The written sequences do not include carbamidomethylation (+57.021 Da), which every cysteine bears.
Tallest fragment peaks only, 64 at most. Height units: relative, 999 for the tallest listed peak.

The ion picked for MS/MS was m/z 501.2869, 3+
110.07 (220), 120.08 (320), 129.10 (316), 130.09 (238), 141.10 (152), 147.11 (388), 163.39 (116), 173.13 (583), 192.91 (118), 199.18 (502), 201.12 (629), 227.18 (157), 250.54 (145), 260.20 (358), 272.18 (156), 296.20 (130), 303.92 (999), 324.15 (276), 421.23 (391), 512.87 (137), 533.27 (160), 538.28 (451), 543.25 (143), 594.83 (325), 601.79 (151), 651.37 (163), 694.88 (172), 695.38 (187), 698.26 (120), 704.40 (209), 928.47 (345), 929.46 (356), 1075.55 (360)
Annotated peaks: 147.11 y1; 260.20 y2; 704.40 y6; 421.23 y7++; 928.47 y8; 1075.55 y9; 538.28 y9++; 594.83 y10++; 651.37 y11++; 694.88 y12++; 201.12 b2; 129.10 y1-H2O; 130.09 y1-NH3; 296.20 b3-H2O; 173.13 a2; 199.18 internal LI-CO; 227.18 internal LI; 110.07 immonium H; 120.08 immonium F; 695.38 y12++ isotope
Sequence: LSLIFSHMLAEIK 50% / LSLIFSHMLAELK 50%
The sequence fits with Ile and with Leu.
Precursor neutral mass: 1500.839 Da

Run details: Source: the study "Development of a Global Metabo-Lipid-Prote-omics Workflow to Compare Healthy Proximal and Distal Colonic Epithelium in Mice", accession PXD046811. Biological source: Mus musculus. Sample details: genotype: wild type; health: healthy. The digesting enzyme was trypsin. Instrument: Q Exactive HF-X (fragmentation by HCD).